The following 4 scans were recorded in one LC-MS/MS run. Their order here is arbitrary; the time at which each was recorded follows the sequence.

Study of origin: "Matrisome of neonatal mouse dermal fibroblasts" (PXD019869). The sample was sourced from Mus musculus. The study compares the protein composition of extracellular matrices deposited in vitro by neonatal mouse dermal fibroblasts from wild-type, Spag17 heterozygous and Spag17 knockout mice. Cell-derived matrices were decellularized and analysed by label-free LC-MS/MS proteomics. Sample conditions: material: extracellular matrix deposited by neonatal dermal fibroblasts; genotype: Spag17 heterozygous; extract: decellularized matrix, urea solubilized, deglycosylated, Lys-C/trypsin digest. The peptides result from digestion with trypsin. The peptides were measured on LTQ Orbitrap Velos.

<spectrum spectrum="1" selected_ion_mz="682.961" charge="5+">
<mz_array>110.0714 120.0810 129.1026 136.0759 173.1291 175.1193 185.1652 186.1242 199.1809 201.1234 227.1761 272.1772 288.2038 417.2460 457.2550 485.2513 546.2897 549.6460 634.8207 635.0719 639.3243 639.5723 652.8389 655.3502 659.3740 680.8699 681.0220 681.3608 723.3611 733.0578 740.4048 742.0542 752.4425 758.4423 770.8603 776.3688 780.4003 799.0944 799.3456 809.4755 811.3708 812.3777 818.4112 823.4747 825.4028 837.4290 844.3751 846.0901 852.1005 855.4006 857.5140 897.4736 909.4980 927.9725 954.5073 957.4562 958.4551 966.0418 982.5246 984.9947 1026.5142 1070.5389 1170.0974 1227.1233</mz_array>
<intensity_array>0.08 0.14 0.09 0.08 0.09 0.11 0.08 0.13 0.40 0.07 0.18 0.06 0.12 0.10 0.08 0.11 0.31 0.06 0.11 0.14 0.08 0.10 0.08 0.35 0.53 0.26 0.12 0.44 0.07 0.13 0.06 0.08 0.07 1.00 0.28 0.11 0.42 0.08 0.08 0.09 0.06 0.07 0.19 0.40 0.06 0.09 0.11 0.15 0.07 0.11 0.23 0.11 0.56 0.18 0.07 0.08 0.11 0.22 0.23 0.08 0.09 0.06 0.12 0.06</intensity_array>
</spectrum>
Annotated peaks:
758.4423,y6
659.3740,y5
780.4003,b21+++
655.3502,b18+++
546.2897,y4
857.5140,y7
982.5246,b18++
818.4112,b22+++
120.0810,Imm-F
1170.0974,b21++
288.2038,y2
485.2513,b4
175.1193,y1
897.4736,b16++
855.4006,b8
417.2460,y3
173.1291,a2
457.2550,a4
110.0714,Imm-H
742.0542,b20+++
136.0759,Imm-Y
852.1005,b23+++
201.1234,b2
1227.1233,b22++
Matches:
1) VTFHPTGDDRRLGELVLGPYDNTVVLEELR: 99%
Recorded at 95.0 min

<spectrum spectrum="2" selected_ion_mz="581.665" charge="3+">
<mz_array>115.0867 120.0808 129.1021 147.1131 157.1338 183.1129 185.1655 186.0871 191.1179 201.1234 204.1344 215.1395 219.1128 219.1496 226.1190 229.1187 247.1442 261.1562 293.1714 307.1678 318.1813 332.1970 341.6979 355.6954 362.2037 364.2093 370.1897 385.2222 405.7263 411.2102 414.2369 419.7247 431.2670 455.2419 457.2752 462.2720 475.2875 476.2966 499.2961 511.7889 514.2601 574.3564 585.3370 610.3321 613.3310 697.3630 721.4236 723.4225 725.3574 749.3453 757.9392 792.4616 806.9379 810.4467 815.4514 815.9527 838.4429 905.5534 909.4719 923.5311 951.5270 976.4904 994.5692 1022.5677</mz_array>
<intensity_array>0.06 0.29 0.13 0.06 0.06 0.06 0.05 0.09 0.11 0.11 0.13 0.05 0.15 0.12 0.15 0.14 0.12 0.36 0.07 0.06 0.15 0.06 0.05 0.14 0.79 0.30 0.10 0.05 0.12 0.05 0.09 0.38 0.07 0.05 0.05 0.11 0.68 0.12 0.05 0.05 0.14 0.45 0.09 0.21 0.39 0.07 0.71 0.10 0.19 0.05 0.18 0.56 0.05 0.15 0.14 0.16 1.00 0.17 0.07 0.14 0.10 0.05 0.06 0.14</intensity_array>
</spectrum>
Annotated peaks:
838.4429,b7
362.2037,y4
721.4236,y7
475.2875,y5
792.4616,y8
574.3564,y6
613.3310,b5
419.7247,b7++
261.1562,y3
120.0808,Imm-F
757.9392,y14++
905.5534,y9
815.9527,y15++ 13C
219.1128,AF internal
318.1813,AFV internal
810.4467,a7
226.1190,PQ internal
355.6954,b6++
229.1187,b2
815.4514,y15++
923.5311,a8
514.2601,b4
1022.5677,b9
204.1344,y2
129.1021,y1-H2O
247.1442,FV internal
219.1496,FV-CO internal
191.1179,AF-CO internal
201.1234,a2
951.5270,b8
585.3370,a5
431.2670,IAFV internal
147.1131,y1
332.1970,IAF internal
307.1678,b5++
994.5692,a9
411.2102,b7-NH3++
806.9379,y15-NH3++
385.2222,ERV internal
215.1395,IT internal
457.2752,y5-H2O
511.7889,b9++
Matches:
1) LDERVPQIAFVITGGK: 99%
Recorded at 79.1 min

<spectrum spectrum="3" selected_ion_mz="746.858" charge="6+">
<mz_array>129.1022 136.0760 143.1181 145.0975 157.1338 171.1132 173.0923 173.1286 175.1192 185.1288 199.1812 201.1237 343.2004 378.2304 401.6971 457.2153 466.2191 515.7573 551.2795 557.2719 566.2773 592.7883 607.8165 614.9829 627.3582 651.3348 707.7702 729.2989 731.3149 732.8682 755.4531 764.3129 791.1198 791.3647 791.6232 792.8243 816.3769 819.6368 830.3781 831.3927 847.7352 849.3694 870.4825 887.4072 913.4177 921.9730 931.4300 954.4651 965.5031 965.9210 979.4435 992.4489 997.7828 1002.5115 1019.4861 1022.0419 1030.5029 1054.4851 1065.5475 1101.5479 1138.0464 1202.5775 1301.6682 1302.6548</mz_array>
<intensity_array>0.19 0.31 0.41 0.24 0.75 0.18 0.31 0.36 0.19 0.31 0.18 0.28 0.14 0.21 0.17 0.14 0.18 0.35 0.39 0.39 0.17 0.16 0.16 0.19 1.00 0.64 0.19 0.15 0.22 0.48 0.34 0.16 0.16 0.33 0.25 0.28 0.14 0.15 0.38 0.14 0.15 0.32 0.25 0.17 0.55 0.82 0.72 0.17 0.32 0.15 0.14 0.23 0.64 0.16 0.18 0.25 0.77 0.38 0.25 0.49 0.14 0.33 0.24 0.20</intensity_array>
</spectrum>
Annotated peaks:
627.3582,y5
1030.5029,b9
157.1338,a2
931.4300,b8
997.7828,y25+++
651.3348,y11++
913.4177,b8-H2O
1101.5479,y9
732.8682,y12++
143.1181,IG-CO internal
557.2719,b10-H2O++
551.2795,y9++
1054.4851,y27+++
830.3781,b7
173.1286,VT-CO internal
515.7573,b9++
755.4531,y6
1202.5775,b11
185.1288,b2
173.0923,TA internal
136.0760,Imm-Y
201.1237,VT internal
870.4825,y7
145.0975,TA-CO internal
1301.6682,y11
731.3149,b6
378.2304,y6++
175.1192,y1
466.2191,b8++
171.1132,IG internal
954.4651,y16++
566.2773,b10++
592.7883,b11-H2O++
607.8165,y10++
1002.5115,a9
847.7352,y21+++
457.2153,b8-H2O++
343.2004,TAIG internal
1138.0464,y19++
Matches:
1) ALC[+57.0215]DRDVTVTAIGIGDMFHETHESENLYSIAC[+57.0215]DKPQQVR: 99%
Recorded at 90.7 min

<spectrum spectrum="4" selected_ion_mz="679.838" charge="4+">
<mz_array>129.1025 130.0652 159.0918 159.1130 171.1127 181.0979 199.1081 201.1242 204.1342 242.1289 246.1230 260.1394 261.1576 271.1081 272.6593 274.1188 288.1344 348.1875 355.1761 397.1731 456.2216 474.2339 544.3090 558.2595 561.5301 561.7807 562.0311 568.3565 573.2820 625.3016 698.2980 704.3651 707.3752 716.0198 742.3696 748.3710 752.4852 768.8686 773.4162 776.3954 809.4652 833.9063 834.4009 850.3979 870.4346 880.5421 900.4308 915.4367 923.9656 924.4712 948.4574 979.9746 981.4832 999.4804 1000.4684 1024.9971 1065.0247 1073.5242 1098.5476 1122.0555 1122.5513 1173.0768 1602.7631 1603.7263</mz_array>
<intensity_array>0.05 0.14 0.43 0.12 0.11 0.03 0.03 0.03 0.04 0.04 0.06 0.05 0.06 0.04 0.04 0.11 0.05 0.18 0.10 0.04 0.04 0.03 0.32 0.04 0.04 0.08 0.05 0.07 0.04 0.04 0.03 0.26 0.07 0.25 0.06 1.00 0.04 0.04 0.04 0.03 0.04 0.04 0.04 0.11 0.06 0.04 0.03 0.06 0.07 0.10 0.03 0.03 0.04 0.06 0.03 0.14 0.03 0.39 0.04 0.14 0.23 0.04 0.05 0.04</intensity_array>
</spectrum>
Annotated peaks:
748.3710,y20+++
159.0918,Imm-W
1073.5242,y19++
544.3090,y6
716.0198,y19+++
1122.5513,y20++ 13C
348.1875,y4
1122.0555,y20++
1024.9971,y18++
159.1130,a2
274.1188,SW internal
171.1127,TP-CO internal
355.1761,b3-H2O
707.3752,y7
261.1576,y3
999.4804,y9
870.4346,y8
915.4367,b16-NH3++
246.1230,SW-CO internal
288.1344,WT internal
129.1025,y1-H2O
260.1394,WT-CO internal
397.1731,PPSD internal
981.4832,y17++
272.6593,y6++
204.1342,y2
573.2820,b15+++
456.2216,b4-H2O
773.4162,y13++
1098.5476,y10
1065.0247,y19-NH3++
474.2339,b4
199.1081,TP internal
181.0979,TP-H2O internal
Matches:
1) VSWTPPSDSVDRYKVEYYPVSGGK: 99%
Recorded at 61.3 min